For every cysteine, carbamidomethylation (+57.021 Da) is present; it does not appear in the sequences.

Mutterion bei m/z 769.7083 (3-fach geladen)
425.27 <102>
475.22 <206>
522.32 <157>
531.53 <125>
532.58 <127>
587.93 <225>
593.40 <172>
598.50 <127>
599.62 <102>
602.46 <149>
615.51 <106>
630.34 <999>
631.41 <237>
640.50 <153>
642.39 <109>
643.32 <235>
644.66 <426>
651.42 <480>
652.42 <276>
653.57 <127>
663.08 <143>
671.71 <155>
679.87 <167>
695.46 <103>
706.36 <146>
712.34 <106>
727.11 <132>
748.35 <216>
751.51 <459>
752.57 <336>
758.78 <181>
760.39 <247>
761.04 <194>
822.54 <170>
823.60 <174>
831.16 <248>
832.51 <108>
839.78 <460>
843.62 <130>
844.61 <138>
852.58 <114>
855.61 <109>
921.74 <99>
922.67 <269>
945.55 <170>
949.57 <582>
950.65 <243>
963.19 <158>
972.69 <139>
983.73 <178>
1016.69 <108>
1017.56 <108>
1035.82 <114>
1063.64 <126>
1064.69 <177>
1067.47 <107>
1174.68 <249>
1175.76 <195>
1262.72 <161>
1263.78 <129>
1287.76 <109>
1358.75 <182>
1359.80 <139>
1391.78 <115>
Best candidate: (+26)-HGYFVPQQFNNPSNPEIHR
Confidence: likely
Precursor neutral mass: 2306.103 Da
Peak assignments: 425.27 = y3 | 532.58 = y9^2+ | 630.34 = b5 | 631.41 = b5 iso1 | 651.42 = y5 | 663.08 = y11^2+ | 679.87 = b11^2+ | 727.11 = y12^2+ | 839.78 = y14^2+ | 852.58 = y7 | 855.61 = b7 | 949.57 = y8 | 950.65 = y8 iso1 | 1063.64 = y9 | 1358.75 = b11 | 1359.80 = b11 iso1

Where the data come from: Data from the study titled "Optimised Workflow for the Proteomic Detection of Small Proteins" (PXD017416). The sample analysed here came from Bacillus subtilis subsp. subtilis str. 168. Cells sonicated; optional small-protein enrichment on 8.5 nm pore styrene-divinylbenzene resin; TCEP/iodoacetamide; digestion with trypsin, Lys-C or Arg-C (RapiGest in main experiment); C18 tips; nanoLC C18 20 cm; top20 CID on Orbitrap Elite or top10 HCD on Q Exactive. Protein digestion was performed with trypsin. Fragmentation type: CID. Fragment masses are of low resolution, good to about 0.5 m/z.